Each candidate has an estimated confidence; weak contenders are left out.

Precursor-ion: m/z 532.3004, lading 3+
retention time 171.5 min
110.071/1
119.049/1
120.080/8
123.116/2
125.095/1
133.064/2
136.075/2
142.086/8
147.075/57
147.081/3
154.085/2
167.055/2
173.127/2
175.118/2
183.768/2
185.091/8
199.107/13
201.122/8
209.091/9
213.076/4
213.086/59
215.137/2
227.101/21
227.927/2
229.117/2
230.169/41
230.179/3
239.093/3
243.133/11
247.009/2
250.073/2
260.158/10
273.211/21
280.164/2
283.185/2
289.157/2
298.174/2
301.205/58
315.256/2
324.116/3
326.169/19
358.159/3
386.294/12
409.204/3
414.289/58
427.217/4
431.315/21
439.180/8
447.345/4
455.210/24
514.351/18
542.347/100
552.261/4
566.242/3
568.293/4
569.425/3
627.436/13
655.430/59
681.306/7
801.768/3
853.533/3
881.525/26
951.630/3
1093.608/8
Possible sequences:
1) [TMT6plex]-ALQLPEPDLEIQ, 99%
Bonds covered: 8 of 11 | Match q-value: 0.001 | Protein match: Transmembrane protein 126A (Tmem126a, Q5HZA9) | Protein positions: 185-196 | Protein's organism: Rattus norvegicus | Order taken from the database: P5-E6, P7-D8, L9-E10
Fragment ions: [(147.075, "y1"), (185.091, "internal-PD-CO"), (199.107, "internal-PE-CO"), (201.122, "internal-DL-CO"), (209.091, "internal-PE-H2O"), (213.086, "internal-PD"), (227.101, "internal-PE"), (229.117, "internal-DL"), (230.169, "whole tag"), (243.133, "y2-NH3"), (260.158, "y2"), (273.211, "a1"), (301.205, "b1"), (326.169, "internal-PDL"), (358.159, "internal-DLE"), (386.294, "a2"), (414.289, "b2"), (439.180, "internal-PEPD"), (455.210, "internal-EPDL"), (514.351, "a3"), (542.347, "b3"), (552.261, "internal-PEPDL"), (568.293, "internal-PDLEI"), (627.436, "a4"), (655.430, "b4"), (681.306, "internal-PEPDLE"), (853.533, "a6"), (881.525, "b6"), (1093.608, "b8")]

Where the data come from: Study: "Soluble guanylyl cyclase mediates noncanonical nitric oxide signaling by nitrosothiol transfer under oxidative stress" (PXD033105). The study's record names Mus musculus and Rattus norvegicus. Protease: trypsin. MS used: Q Exactive HF.